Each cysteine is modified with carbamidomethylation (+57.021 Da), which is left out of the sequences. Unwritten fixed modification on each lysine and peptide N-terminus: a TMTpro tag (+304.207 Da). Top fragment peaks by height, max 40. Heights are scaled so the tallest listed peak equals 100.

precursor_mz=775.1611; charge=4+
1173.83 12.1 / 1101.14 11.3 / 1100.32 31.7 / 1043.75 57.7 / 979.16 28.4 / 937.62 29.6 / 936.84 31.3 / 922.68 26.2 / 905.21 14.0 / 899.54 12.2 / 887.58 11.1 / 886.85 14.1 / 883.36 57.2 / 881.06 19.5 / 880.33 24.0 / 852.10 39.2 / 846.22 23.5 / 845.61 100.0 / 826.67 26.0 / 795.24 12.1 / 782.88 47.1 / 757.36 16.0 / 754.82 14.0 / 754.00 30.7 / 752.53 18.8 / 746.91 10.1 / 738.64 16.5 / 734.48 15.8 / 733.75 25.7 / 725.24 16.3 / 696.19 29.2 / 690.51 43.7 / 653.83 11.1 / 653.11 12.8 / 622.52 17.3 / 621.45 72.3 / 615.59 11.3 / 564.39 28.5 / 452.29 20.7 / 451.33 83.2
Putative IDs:
* EIEMASEERPPAQALEIM(+15.99)MGLK: good
Modified residues: oxidation on M18
Monoisotopic mass: 3096.6155 Da
Precursor mass error: -0.1 ppm
Bonds covered: 10 of 21
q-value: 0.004
Precursor neutral mass: 3096.615 Da
Assignments: 451.33 [y1], 564.39 [y2], 621.45 [y3], 752.53 [y4], 899.54 [y5], 690.51 [b9 2+], 886.85 [b13 2+], 922.68 [b14 2+], 979.16 [b15 2+], 1043.75 [b16 2+], 1100.32 [b17 2+], 1173.83 [b18 2+], 734.48 [y4-H2O], 452.29 [y1 M+1], 622.52 [y3 M+1]

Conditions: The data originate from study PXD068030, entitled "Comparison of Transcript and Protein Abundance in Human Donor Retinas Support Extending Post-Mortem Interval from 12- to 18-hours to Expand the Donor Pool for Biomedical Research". Sample source (organism): Homo sapiens. Recorded for this sample: material: retina (macular punch inferior to fovea); mixed in multiplex: post-mortem interval 12 h and 18 h, 7 donors; fraction: high pH fraction 26% acetonitrile. The protease used was trypsin. Note that the data were acquired on Orbitrap Eclipse with CID fragmentation. Fragment tolerance: 0.5 m/z.